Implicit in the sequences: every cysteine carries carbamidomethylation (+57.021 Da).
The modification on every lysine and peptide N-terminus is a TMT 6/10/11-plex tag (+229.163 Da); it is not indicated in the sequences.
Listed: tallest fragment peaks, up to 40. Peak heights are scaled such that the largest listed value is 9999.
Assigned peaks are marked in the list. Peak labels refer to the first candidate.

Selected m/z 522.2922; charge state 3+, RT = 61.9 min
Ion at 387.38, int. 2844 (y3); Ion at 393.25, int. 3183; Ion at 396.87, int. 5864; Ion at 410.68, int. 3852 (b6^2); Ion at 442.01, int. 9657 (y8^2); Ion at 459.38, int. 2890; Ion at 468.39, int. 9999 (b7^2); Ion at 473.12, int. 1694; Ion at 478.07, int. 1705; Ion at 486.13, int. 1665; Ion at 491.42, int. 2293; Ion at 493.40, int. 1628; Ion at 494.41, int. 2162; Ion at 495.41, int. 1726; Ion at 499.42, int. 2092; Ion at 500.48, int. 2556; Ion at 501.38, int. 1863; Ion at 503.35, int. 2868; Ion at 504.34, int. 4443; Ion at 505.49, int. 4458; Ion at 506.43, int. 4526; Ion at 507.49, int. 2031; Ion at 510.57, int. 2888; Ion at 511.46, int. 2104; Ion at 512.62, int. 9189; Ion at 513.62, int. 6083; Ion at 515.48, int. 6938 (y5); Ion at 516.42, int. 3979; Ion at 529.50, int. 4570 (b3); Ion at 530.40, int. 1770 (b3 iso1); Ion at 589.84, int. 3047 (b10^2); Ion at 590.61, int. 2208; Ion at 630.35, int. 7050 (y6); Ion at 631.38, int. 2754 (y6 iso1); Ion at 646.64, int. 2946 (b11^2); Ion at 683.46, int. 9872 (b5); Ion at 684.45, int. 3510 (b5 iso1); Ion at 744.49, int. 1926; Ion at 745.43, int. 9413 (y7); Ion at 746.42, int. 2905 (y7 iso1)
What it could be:
- LVSPGHDDGALVR (firm)
Modifications: only the fixed ones; Molecular formula: C65[13C]4H114N19[15N]O21; Share of listed intensity explained: 51%; Cleavages seen: 7 of 12; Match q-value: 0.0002; Residues the ladder does not order: L1-S3, P4-G5, G9-A10, V12-R13

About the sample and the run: The biological material was derived from Synechococcus elongatus PCC 7942 = FACHB-805. Conditions of this sample: strain: PCC 7942; time: dawn; extract: soluble supernatant fraction. Cleavage enzyme: trypsin. These are CID spectra acquired on Orbitrap Fusion Lumos. Fragment masses are of low resolution, good to about 0.5 m/z.